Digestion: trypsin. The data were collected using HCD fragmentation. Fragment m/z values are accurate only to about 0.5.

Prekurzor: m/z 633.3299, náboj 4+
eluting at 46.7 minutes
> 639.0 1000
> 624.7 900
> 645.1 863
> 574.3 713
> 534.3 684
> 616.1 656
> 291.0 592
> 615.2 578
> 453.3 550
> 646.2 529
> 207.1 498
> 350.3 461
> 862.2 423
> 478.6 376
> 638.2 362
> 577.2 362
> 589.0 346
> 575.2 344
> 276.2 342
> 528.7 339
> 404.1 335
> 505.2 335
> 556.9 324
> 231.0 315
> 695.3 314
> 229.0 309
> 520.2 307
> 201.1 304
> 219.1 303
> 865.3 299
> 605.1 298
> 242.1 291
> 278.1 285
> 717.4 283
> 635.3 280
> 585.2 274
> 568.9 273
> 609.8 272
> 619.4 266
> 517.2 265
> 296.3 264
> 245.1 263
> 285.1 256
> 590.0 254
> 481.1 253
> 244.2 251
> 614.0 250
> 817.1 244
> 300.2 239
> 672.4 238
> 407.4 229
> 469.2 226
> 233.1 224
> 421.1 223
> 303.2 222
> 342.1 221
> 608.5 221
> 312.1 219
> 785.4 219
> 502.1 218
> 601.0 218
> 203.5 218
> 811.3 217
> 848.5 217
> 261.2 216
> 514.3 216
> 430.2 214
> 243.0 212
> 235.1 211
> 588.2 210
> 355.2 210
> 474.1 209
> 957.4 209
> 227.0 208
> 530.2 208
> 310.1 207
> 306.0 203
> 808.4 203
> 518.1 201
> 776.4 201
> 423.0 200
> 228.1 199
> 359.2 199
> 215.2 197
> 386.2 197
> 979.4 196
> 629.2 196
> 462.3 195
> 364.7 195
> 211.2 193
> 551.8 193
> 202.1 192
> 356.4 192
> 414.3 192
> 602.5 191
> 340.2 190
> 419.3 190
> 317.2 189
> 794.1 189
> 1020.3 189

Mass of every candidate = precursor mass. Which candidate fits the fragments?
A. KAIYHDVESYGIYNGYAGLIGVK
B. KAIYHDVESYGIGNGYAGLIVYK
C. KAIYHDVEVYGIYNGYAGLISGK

C = KAIYHDVEVYGIYNGYAGLISGK. Matched b and y ions per candidate: 8 for A, 10 for B and 25 for C.

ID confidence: 99%
Annotated peaks: y3 = 291.0, y4 = 404.1, y5 = 517.2, y6 = 574.3, y7 = 645.1, y8 = 808.4, y9 = 865.3, y10 = 979.4, b6²⁺ = 364.7, b7²⁺ = 414.3, b8²⁺ = 478.6, b10²⁺ = 609.8, b11²⁺ = 638.2, b12²⁺ = 695.3, b15²⁺ = 862.2, y4-H2O = 386.2, a3 = 285.1, b13²⁺ or b21³⁺ = 776.4, y6 M+1 = 575.2